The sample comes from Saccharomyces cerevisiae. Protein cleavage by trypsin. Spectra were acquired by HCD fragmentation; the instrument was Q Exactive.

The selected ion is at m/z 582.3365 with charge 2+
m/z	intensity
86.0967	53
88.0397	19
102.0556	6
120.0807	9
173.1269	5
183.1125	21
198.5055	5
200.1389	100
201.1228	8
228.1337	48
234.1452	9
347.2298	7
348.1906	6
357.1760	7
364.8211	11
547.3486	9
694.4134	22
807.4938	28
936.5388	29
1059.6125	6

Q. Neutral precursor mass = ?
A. 1162.658 Da, which is the difference m/z − 1.00728 multiplied by 2.

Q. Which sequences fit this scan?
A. NLELFSLLSK (99%)

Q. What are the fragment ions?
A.
* 234.1452 = y2 +SK
* 347.2298 = y3 +L
* 547.3486 = y5 +SL
* 694.4134 = y6 +F
* 807.4938 = y7 +L
* 936.5388 = y8 +E
* 228.1337 = b2 +NL
* 357.1760 = b3 +E
* 200.1389 = a2
* 173.1269 = int SL-CO
* 183.1125 = int SL-H2O
* 201.1228 = int SL
* 348.1906 = int LFS
* 86.0967 = imm. L/I
* 102.0556 = imm. E
* 120.0807 = imm. F

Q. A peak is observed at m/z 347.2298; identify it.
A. m/z 347.2298 is assigned as y3, that is, the last 3 residues (LSK), charge 1+.

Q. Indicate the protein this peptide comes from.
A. Exocyst complex component SEC5 (SEC5, P89102), residues 798 to 807.